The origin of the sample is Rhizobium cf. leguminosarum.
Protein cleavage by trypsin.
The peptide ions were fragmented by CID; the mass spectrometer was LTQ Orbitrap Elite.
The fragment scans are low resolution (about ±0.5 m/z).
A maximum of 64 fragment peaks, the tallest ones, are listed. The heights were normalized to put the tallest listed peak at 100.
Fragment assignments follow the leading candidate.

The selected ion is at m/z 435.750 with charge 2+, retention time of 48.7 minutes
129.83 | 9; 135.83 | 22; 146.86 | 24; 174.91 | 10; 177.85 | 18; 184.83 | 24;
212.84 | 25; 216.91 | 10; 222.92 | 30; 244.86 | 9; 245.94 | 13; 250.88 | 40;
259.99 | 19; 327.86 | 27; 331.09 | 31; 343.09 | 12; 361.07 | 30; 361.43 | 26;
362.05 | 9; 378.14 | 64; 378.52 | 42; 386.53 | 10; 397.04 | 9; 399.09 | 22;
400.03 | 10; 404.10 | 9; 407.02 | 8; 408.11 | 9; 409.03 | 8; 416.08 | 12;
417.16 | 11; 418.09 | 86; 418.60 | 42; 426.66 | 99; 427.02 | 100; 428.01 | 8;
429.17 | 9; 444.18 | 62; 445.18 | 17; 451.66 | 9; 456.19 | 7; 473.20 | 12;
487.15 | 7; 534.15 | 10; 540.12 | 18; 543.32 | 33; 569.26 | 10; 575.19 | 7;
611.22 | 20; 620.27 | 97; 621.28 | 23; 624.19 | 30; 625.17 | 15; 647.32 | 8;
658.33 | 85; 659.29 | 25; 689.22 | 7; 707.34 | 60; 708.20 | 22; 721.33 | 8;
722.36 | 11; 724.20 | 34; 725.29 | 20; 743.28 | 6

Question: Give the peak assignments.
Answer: y(1) +K 146.86, y(2) +I 259.99, y(3) +A 331.09, y(4) +L 444.18, y(5) +V 543.32, y(6) +D 658.33, y(7)^2 +P 378.14, b(2) +DP 212.84, b(3) +D 327.86, b(5) +VL 540.12, b(6) +A 611.22, b(7) +I 724.20, a(2) 184.83, p-18^2 426.66, y(4) iso1 445.18, y(6) iso1 659.29, b(7) iso1 725.29

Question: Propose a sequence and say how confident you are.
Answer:
#1 DPDVLAIK, 0.99

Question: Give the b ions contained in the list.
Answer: b2, b3, b5, b6 and b7.